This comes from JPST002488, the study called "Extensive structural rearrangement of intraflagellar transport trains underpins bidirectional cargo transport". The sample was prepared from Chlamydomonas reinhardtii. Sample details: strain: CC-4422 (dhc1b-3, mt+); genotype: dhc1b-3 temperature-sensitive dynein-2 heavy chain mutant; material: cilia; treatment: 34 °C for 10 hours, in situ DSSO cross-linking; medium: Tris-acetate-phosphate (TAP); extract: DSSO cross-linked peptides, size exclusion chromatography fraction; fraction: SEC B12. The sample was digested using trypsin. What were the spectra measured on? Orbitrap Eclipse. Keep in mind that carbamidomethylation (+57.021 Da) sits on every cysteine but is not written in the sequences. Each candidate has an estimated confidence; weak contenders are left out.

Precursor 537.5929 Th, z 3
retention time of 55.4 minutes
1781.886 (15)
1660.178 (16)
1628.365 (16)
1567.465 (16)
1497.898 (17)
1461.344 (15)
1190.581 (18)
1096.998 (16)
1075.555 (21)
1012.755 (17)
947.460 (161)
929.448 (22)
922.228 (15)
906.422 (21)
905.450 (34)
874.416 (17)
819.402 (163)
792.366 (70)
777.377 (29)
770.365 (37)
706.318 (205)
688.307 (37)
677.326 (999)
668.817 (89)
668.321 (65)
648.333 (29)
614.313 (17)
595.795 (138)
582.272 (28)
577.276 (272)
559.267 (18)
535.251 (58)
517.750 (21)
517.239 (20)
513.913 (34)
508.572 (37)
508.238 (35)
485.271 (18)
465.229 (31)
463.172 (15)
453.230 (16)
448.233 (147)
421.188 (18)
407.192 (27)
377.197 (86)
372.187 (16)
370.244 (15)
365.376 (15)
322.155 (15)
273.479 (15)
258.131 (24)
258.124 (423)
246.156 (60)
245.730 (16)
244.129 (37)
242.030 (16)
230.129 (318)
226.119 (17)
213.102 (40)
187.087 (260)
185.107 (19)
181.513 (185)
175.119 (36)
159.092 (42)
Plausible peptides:
* AWYDKQLEEAMAR [99%]
Modified residues: none
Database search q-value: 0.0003
Protein's organism: Chlamydomonas reinhardtii
Neutral mass: 1609.757 Da
Residues the ladder does not order: none
Peaks accounted for: 175.12 is y1; 246.16 is y2; 377.20 is y3; 448.23 is y4; 577.28 is y5; 706.32 is y6; 819.40 is y7; 947.46 is y8; 1075.56 is y9; 1190.58 is y10; 595.80 is y10++; 677.33 is y11++; 770.37 is y12++; 513.91 is y12+++; 258.12 is b2; 421.19 is b3; 792.37 is b6; 905.45 is b7; 453.23 is b7++; 517.75 is b8++; 582.27 is b9++; 559.27 is y5-H2O; 688.31 is y6-H2O; 929.45 is y8-H2O; 465.23 is y8-H2O++; 668.32 is y11-H2O++; 668.82 is y11-NH3++; 230.13 is a2; 244.13 is internal DK; 370.24 is internal KQL; 372.19 is internal DKQ; 407.19 is internal YDK; 485.27 is internal DKQL; 535.25 is internal YDKQ; 159.09 is imm W